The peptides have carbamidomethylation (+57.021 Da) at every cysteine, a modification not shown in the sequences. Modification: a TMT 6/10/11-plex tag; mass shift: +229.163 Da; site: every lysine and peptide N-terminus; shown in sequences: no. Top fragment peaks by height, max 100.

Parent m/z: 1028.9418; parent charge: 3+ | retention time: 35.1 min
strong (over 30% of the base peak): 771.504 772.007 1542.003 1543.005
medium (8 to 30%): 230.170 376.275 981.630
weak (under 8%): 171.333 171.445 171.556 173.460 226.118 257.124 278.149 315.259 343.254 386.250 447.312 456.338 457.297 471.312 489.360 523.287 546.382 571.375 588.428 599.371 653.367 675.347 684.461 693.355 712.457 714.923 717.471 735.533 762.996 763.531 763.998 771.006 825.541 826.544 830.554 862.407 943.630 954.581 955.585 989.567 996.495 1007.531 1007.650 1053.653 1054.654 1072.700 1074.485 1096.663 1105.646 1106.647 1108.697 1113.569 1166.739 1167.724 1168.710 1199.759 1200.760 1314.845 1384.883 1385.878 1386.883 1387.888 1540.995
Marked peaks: 376.275: y1 +K, 447.312: y2 +A, 546.382: y3 +V, 386.250: y5^2 +PQ, 981.630: y7 +PL, 1096.663: y8 +D, 343.254: b1 +I, 456.338: b2 +I, 763.531: b5 +PPI, 1007.650: b7 +PF, 1108.697: b8 +T, 315.259: a1, 735.533: a5, 523.287: int. PPTVQ, 653.367: int. PPIPFT, 230.170: cleaved tag
Top hit: IIPPIPFTPPTVQSTVADPLPQVAK - 90%
Molecular formula: C140[13C]8H240N30[15N]2O38
Precursor mass error: -0.2 ppm
Intensity explained: 15%
Cleavages seen: 11 of 24
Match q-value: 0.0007
Organism: Homo sapiens
Observed mass: 3083.804 Da
Order taken from the database: P3-I5, P6-F7, P9-A17, P19-L20, P21-Q22

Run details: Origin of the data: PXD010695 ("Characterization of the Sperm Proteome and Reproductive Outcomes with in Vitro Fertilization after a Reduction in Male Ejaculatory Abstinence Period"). The sample derives from Homo sapiens. Digestion protease: trypsin. Spectra from Orbitrap Fusion, fragmentation method HCD.